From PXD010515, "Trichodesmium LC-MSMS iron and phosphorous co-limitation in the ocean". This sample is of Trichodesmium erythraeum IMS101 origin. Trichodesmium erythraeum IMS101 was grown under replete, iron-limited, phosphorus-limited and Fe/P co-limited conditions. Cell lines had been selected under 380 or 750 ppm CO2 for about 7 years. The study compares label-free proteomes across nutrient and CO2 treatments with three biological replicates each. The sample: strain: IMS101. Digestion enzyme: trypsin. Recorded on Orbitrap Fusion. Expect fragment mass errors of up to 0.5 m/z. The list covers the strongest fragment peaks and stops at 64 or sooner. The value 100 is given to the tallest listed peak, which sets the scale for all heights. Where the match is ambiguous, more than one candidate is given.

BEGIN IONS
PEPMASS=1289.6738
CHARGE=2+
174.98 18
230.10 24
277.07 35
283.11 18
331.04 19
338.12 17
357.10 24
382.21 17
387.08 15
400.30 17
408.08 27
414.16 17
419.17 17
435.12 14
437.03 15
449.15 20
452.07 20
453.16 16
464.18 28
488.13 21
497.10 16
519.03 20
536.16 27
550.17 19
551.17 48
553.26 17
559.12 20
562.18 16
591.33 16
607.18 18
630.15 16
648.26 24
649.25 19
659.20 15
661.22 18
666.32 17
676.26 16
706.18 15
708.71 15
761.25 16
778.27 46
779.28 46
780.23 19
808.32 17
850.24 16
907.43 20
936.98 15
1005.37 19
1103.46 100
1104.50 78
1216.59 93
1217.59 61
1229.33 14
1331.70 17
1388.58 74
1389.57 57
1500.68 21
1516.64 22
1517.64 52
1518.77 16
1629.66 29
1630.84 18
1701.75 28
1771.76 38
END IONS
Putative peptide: VATQYLMAAIQGDLPVENLVNYR (99%)
Molecular formula: C115H184N30O35S | Bonds covered: 14 of 22 | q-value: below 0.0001 | Protein: Transketolase-like (Tery_0721, Q118C1) | Stretches of unproven order: V1-L6, P15-V16, N18-L19
Ion assignments:
- y1, 174.98
- y2, 338.12
- y3, 452.07
- y4, 551.17
- y6, 778.27
- y7, 907.43
- y9, 1103.46
- y10, 1216.59
- y11, 1331.70
- y11^2, 666.32
- y12, 1388.58
- y13, 1516.64
- y14, 1629.66
- y16, 1771.76
- b6, 676.26
- y3-NH3, 435.12
- y6-NH3, 761.25
- b4-H2O, 382.21
- b6-NH3, 659.20
- a6, 648.26
- a7, 779.28
- a8, 850.24
- y9 iso1, 1104.50
- y10 iso1, 1217.59
- y12 iso1, 1389.57
- y14 iso1, 1630.84